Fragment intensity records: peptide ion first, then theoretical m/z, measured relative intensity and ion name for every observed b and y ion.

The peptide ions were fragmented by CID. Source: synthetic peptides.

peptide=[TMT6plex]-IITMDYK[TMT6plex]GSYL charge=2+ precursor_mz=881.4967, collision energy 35
<pre>
- 343.254; 23 (b1)
- 456.338; 19 (b2)
- 480.274; 2 (y6^2)
- 557.386; 12 (b3)
- 603.307; 2 (y8^2)
- 662.391; 33 (b7^2)
- 688.427; 6 (b4)
- 690.902; 9 (b8^2)
- 710.373; 2 (y10^2)
- 734.418; 45 (b9^2)
- 796.477; 17 (y5)
- 803.453; 100 (b5)
- 815.949; 32 (b10^2)
- 959.540; 83 (y6)
- 966.517; 7 (b6)
- 1074.567; 15 (y7)
- 1205.607; 15 (y8)
- 1306.655; 30 (y9)
- 1323.775; 1 (b7)
- 1419.739; 31 (y10)
</pre>

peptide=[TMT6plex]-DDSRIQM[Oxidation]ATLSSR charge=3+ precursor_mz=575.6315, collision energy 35
<pre>
- 460.224; 70 (b2)
- 633.335; 100 (y11^2)
- 634.352; 20 (y6)
- 690.849; 5 (y12^2)
</pre>

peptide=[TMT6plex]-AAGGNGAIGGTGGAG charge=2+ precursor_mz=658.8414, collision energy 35
<pre>
- 261.119; 5 (y4)
- 301.207; 13 (b1)
- 362.167; 5 (y5)
- 372.244; 8 (b2)
- 419.188; 8 (y6)
- 429.266; 5 (b3)
- 476.210; 54 (y7)
- 486.287; 14 (b4)
- 589.294; 25 (y8)
- 600.330; 14 (b5)
- 717.353; 6 (y10)
- 728.389; 30 (b7)
- 831.396; 3 (y11)
- 841.473; 100 (b8)
- 898.494; 13 (b9)
- 945.438; 6 (y13)
- 955.516; 10 (b10)
- 1016.476; 5 (y14)
- 1056.564; 11 (b11)
- 1113.585; 3 (b12)
</pre>

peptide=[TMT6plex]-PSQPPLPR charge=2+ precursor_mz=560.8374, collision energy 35
<pre>
- 175.119; 11 (y1)
- 272.172; 11 (y2)
- 327.223; 1 (b1)
- 385.256; 2 (y3)
- 397.730; 1 (y7^2)
- 414.255; 12 (b2)
- 482.309; 12 (y4)
- 542.314; 100 (b3)
- 579.361; 65 (y5)
- 639.366; 5 (b4)
- 707.420; 11 (y6)
- 736.419; 2 (b5)
- 794.452; 14 (y7)
- 849.503; 71 (b6)
- 946.556; 13 (b7)
</pre>

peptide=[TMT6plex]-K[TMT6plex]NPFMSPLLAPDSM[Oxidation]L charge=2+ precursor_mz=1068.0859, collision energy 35
<pre>
- 366.169; 2 (y3)
- 578.249; 52 (y5)
- 587.428; 10 (b1)
- 630.862; 4 (b7^2)
- 649.286; 22 (y6)
- 687.404; 39 (b8^2)
- 701.471; 15 (b2)
- 743.946; 39 (b9^2)
- 762.370; 3 (y7)
- 779.465; 88 (b10^2)
- 798.524; 1 (b3)
- 827.991; 2 (b11^2)
- 885.505; 52 (b12^2)
- 929.021; 17 (b13^2)
- 945.592; 13 (b4)
- 972.507; 15 (y9)
- 1002.539; 17 (b14^2)
- 1076.633; 16 (b5)
- 1163.665; 35 (b6)
- 1190.580; 1 (y11)
- 1260.718; 1 (b7)
- 1373.802; 24 (b8)
- 1434.701; 3 (y13)
- 1486.886; 60 (b9)
- 1548.744; 1 (y14)
- 1557.923; 100 (b10)
</pre>

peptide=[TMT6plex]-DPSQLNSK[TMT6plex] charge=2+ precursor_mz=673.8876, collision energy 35
<pre>
- 345.197; 68 (b1)
- 345.721; 5 (y4^2)
- 376.276; 13 (y1)
- 409.750; 2 (y5^2)
- 442.250; 3 (b2)
- 463.308; 10 (y2)
- 501.793; 8 (y7^2)
- 529.282; 5 (b3)
- 577.351; 17 (y3)
- 657.341; 11 (b4)
- 690.435; 14 (y4)
- 770.425; 8 (b5)
- 818.493; 5 (y5)
- 884.468; 8 (b6)
- 905.525; 5 (y6)
- 971.500; 4 (b7)
- 1002.578; 100 (y7)
</pre>

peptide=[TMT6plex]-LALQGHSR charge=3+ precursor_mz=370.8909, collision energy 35
<pre>
- 131.579; 1 (y2^2)
- 175.119; 10 (y1)
- 200.109; 12 (y3^2)
- 228.619; 23 (y4^2)
- 262.151; 18 (y2)
- 292.649; 10 (y5^2)
- 343.254; 12 (b1)
- 349.191; 22 (y6^2)
- 384.709; 1 (y7^2)
- 399.210; 22 (y3)
- 414.291; 74 (b2)
- 425.261; 9 (b6^2)
- 456.231; 100 (y4)
- 468.777; 6 (b7^2)
- 527.375; 65 (b3)
- 584.290; 17 (y5)
- 655.434; 7 (b4)
- 712.456; 6 (b5)
</pre>

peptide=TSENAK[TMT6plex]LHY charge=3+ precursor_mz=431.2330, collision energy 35
<pre>
- 182.081; 8 (y1)
- 189.087; 13 (b2)
- 318.130; 2 (b3)
- 319.140; 7 (y2)
- 395.245; 12 (y4^2)
- 487.785; 43 (y6^2)
- 552.306; 100 (y7^2)
- 555.809; 32 (b8^2)
- 595.822; 58 (y8^2)
</pre>

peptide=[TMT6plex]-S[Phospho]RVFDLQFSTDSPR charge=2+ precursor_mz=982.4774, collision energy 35
<pre>
- 359.204; 44 (y3)
- 397.169; 2 (b1)
- 469.222; 6 (y8^2)
- 474.231; 5 (y4)
- 525.764; 5 (y9^2)
- 553.270; 4 (b2)
- 575.278; 6 (y5)
- 578.292; 2 (b7^2)
- 583.278; 3 (y10^2)
- 652.338; 5 (b3)
- 656.812; 8 (y11^2)
- 662.310; 8 (y6)
- 695.342; 8 (b9^2)
- 706.346; 10 (y12^2)
- 784.397; 10 (y13^2)
- 799.406; 9 (b4)
- 803.379; 7 (b11^2)
- 809.379; 15 (y7)
- 895.422; 23 (b13^2)
- 914.433; 58 (b5)
- 937.437; 55 (y8)
- 1027.517; 6 (b6)
- 1050.521; 100 (y9)
- 1155.576; 9 (b7)
- 1165.548; 8 (y10)
- 1302.645; 4 (b8)
- 1312.617; 9 (y11)
- 1389.677; 2 (b9)
- 1411.685; 8 (y12)
- 1490.724; 12 (b10)
- 1567.786; 2 (y13)
- 1605.751; 34 (b11)
- 1692.783; 4 (b12)
- 1789.836; 9 (b13)
</pre>

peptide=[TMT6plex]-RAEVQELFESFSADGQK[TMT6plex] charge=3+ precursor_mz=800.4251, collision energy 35
<pre>
- 293.679; 2 (b3^2)
- 343.213; 3 (b4^2)
- 376.276; 27 (y1)
- 386.271; 1 (b1)
- 407.243; 2 (b5^2)
- 417.730; 2 (y6^2)
- 471.764; 15 (b6^2)
- 491.264; 3 (y7^2)
- 504.334; 9 (y2)
- 528.306; 25 (b7^2)
- 534.780; 2 (y8^2)
- 561.356; 60 (y3)
- 586.351; 5 (b3)
- 599.301; 1 (y9^2)
- 601.840; 17 (b8^2)
- 666.361; 65 (b9^2)
- 672.835; 2 (y10^2)
- 676.383; 43 (y4)
- 685.419; 5 (b4)
- 709.878; 31 (b10^2)
- 729.377; 5 (y11^2)
- 747.420; 34 (y5)
- 783.412; 23 (b11^2)
- 813.478; 7 (b5)
- 826.928; 25 (b12^2)
- 834.452; 51 (y6)
- 857.928; 1 (y13^2)
- 862.446; 26 (b13^2)
- 919.960; 100 (b14^2)
- 942.521; 7 (b6)
- 948.470; 7 (b15^2)
- 971.983; 1 (y15^2)
- 981.520; 16 (y7)
- 1007.502; 1 (y16^2)
- 1012.500; 11 (b16^2)
- 1055.605; 11 (b7)
- 1068.552; 20 (y8)
- 1197.595; 9 (y9)
- 1202.673; 5 (b8)
- 1331.716; 6 (b9)
- 1344.663; 4 (y10)
- 1418.748; 3 (b10)
- 1457.747; 1 (y11)
- 1565.816; 3 (b11)
</pre>

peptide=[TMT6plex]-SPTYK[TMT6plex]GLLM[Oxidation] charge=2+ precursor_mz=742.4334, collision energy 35
<pre>
- 317.202; 12 (b1)
- 515.303; 3 (b3)
- 518.316; 9 (b5^2)
- 546.826; 5 (b6^2)
- 584.336; 5 (y8^2)
- 603.368; 47 (b7^2)
- 659.910; 100 (b8^2)
- 678.366; 34 (b4)
- 806.501; 3 (y5)
- 969.564; 1 (y6)
- 1035.624; 1 (b5)
- 1167.665; 13 (y8)
- 1205.729; 2 (b7)
</pre>